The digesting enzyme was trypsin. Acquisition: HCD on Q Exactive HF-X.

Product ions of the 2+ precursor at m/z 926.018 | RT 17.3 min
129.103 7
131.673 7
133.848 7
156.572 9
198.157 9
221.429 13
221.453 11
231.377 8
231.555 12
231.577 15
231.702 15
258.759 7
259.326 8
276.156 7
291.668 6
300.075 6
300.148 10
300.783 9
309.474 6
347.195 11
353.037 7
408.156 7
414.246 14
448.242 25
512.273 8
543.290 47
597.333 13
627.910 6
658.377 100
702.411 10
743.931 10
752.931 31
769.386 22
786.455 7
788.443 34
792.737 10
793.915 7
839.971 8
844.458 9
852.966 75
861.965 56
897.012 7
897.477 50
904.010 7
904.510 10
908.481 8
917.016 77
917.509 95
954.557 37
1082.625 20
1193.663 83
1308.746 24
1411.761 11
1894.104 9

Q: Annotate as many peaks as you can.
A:
y6 658.377
parent-17^2 917.509
b10 1193.663
parent-18^2 917.016
b15^2 852.966
b7 897.477
b4 543.290
y9 954.557
b14^2 788.443
b13^2 752.931
y4 448.242
y12 1308.746
b6 769.386
b3 414.246
b10^2 597.333
y3 347.195
b12^2 702.411
b13-18^2 743.931
b15-17^2 844.458
int(PLTAE) 512.273
y1-18 129.103
y2 276.156

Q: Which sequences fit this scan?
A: REKEPEKPAKPLTAEK
ID confidence: 0.99

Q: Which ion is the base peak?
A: The peak at m/z 658.377 comes from y6, that is, the last 6 residues (PLTAEK), charge 1+.

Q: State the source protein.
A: Stromal membrane-associated protein 1 (SMAP1, Q8IYB5), residues 177 to 192.

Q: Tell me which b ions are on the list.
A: b3, b4, b6, b7, b10, b12, b13, b14 and b15.

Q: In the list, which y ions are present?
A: y2, y3, y4, y6, y9 and y12.